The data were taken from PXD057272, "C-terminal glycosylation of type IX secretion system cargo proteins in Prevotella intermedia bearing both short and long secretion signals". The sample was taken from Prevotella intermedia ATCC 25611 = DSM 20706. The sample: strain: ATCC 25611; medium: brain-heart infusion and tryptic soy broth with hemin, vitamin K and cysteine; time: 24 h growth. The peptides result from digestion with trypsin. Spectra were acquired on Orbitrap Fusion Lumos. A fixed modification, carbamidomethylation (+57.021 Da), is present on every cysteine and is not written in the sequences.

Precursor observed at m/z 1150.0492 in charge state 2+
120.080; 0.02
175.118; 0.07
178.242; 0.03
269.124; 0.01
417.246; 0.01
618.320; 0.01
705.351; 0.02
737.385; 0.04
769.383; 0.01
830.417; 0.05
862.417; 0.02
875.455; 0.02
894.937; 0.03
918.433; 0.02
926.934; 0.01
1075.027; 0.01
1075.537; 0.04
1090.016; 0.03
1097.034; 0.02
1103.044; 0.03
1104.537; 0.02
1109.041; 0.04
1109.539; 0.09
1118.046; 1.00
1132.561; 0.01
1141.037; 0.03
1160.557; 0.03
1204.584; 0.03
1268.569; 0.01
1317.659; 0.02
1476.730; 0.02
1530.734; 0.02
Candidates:
1) LGFEEGERIESSM(+15.99)ISNSIER (0.90)
Modified residues: oxidation on M13
Chemical formula: C95H155N27O37S
Explained intensity: 83%
Protein: Protein translocase subunit SecA (secA, A0A0T7APW0)
Position in protein: 781-800
Species: Prevotella intermedia
Precursor neutral mass: 2298.084 Da
Stretches of unproven order: L1-E4, G6-E7, S11-I14, N16-S17, I18-E19
Fragment assignments: 120.080 is imm. F; 175.118 is y_1; 417.246 is y_3; 618.320 is y_5; 705.351 is y_6; 737.385 is y_13-CH4SO^2; 769.383 is y_13^2; 830.417 is y_15-CH4SO^2; 862.417 is y_15^2; 894.937 is y_16-CH4SO^2; 918.433 is b_8; 926.934 is y_16^2; 1075.537 is y_10-CH4SO; 1118.046 is precursor-CH4SO^2; 1132.561 is a_10; 1141.037 is precursor-H2O^2; 1160.557 is b_10; 1204.584 is y_11-CH4SO; 1268.569 is y_11; 1317.659 is y_12-CH4SO; 1530.734 is b_14-CH4SO